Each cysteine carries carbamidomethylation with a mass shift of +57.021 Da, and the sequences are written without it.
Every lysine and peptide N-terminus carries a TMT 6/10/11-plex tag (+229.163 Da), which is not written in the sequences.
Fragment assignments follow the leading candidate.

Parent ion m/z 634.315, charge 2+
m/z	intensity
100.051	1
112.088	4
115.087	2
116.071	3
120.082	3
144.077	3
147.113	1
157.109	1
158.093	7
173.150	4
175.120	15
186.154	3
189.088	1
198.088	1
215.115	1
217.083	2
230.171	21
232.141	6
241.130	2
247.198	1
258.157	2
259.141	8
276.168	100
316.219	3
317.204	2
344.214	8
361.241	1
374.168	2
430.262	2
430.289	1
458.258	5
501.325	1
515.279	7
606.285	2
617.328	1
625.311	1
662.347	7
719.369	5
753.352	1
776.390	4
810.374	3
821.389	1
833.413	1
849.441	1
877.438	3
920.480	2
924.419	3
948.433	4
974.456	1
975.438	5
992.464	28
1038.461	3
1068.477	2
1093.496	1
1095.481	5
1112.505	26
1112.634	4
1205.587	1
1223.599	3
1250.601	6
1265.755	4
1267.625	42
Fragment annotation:
- 175.12: y1
- 276.17: y2
- 606.29: y6
- 753.35: y7
- 810.37: y8
- 924.42: y9
- 344.21: b1
- 458.26: b2
- 515.28: b3
- 662.35: b4
- 719.37: b5
- 776.39: b6
- 877.44: b7
- 992.46: b8
- 157.11: y1-H2O
- 158.09: y1-NH3
- 258.16: y2-H2O
- 259.14: y2-NH3
- 374.17: y3-NH3
- 974.46: b8-H2O
- 975.44: b8-NH3
- 316.22: a1
- 430.26: a2
- 849.44: a7
- 625.31: precursor-H2O++
- 1267.63: precursor
- 189.09: int TD-CO
- 217.08: int TD
- 112.09: imm R-NH3
- 120.08: imm F
- 230.17: tag ion
Matches:
- NNGFGGTDTR - 99%
Chemical formula: C49[13C]4H83N16[15N]O19; Bonds covered: 9 of 9; Organism: Cupriavidus necator; Order taken from the database: none

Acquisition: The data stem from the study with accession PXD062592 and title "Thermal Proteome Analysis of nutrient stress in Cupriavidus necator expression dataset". Species: Cupriavidus necator H16. Conditions of this sample: strain: H16; material: cells. The sample was digested using trypsin. Instrument for these spectra: Q Exactive. The software merged each recognised isotope cluster into one peak at charge 1.